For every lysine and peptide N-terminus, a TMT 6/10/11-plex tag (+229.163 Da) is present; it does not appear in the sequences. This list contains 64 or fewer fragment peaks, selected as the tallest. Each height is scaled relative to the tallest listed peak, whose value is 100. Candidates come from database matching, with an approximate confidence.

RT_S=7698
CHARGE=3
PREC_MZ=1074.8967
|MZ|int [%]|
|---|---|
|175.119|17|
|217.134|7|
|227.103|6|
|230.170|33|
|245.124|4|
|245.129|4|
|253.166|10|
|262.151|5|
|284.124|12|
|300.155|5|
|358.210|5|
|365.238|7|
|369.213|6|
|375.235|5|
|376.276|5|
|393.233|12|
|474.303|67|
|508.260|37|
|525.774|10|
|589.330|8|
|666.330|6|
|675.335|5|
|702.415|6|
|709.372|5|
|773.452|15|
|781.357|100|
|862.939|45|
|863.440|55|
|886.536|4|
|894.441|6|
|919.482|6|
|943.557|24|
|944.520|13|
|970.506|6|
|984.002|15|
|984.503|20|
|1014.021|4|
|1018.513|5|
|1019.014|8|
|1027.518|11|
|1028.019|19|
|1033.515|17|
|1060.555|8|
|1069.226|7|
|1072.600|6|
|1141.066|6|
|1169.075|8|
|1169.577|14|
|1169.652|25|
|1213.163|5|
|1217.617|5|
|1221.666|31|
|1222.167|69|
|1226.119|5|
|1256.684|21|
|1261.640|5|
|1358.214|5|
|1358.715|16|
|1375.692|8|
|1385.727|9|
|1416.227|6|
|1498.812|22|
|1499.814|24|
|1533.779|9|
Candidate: YDGTDLRPFITTDIESPEGIAIDVISR
Reliability: 99%
PTMs: only the fixed ones
Theoretical neutral mass: 3221.6659 Da
Intensity explained: 88%
Backbone bonds with an ion: 20 of 26
Taxon: Drosophila melanogaster
Ion assignments: b5 = 781.357 | y22 2+ isotope = 1222.167 | y4 = 474.303 | b13 2+ isotope = 863.440 | b13 2+ = 862.939 | b2 = 508.260 | tag ion = 230.170 | y22 2+ = 1221.666 | y11 = 1169.652 | y9 = 943.557 | y14 isotope = 1499.814 | y14 = 1498.812 | y12 = 1256.684 | b15 2+ isotope = 984.503 | b16 2+ isotope = 1028.019 | b7-NH3 = 1033.515 | y1 = 175.119 | b15 2+ = 984.002 | y7 = 773.452 | b19 2+ isotope = 1169.577 | b1 = 393.233 | internal PEG = 284.124 | b16 2+ = 1027.518 | b7 2+ = 525.774 | y13 = 1385.727 | y5 = 589.330 | b19 2+ = 1169.075 | b16-H2O 2+ isotope = 1019.014 | a1 = 365.238 | internal PF-CO = 217.134 | precursor-NH3 3+ = 1069.226 | y10 = 1072.600 | internal PE = 227.103 | b14 2+ = 919.482 | b6 = 894.441 | b4 = 666.330 | y6 = 702.415 | b16-H2O 2+ = 1018.513 | internal EGI = 300.155 | y2 = 262.151 | y3 = 375.235 | internal PFITTD = 675.335 | y22-NH3 2+ = 1213.163 | y25 2+ = 1358.214 | y3-NH3 = 358.210 | internal PF = 245.129 | y2-NH3 = 245.124 | y8 = 886.536

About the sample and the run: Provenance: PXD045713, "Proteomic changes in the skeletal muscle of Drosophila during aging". This sample is of Drosophila melanogaster origin. Sample details: run type: fraction series; strain: w1118; material: thorax (skeletal muscle), male; mixed conditions: age 1 week and 8 weeks; fraction: 15. The digestion used trypsin. MS2 spectra: HCD, acquired on Orbitrap Fusion.